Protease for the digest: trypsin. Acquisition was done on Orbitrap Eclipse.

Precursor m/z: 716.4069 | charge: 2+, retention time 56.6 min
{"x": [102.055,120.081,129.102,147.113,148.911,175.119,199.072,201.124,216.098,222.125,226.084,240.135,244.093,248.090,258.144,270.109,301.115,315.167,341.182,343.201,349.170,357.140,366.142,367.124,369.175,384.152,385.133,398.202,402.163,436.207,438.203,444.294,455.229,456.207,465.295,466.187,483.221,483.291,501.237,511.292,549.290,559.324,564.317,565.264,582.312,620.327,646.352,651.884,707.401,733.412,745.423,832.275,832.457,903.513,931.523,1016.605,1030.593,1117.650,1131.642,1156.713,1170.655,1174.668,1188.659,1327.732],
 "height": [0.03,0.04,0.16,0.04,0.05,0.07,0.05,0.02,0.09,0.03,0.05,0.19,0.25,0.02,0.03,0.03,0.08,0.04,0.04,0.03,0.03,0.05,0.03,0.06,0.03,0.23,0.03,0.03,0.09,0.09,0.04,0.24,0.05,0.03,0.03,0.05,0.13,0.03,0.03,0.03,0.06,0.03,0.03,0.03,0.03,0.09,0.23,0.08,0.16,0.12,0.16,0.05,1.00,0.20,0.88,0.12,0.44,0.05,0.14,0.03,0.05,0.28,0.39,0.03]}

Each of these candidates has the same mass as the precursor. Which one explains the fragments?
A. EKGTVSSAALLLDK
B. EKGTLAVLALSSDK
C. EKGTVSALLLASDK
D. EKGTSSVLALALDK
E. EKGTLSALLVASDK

The peptide is EKGTLAVLALSSDK (B).

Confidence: 99%
Ions assigned: {"1174.668": "y12+", "903.513": "y9+", "240.135": "b2-H2O+", "707.401": "precursor-H2O++", "129.102": "y1-H2O+", "1016.605": "y10+", "733.412": "y7+", "620.327": "y6+", "436.207": "y4+", "651.884": "y13++", "549.290": "y5+", "1170.655": "b12+", "1117.650": "y11+", "315.167": "b3+", "147.113": "y1+", "349.170": "y3+", "398.202": "b4-H2O+", "258.144": "b2+", "102.055": "a1+", "559.324": "y11++", "511.292": "b5-H2O+", "343.201": "int(GTLA)"}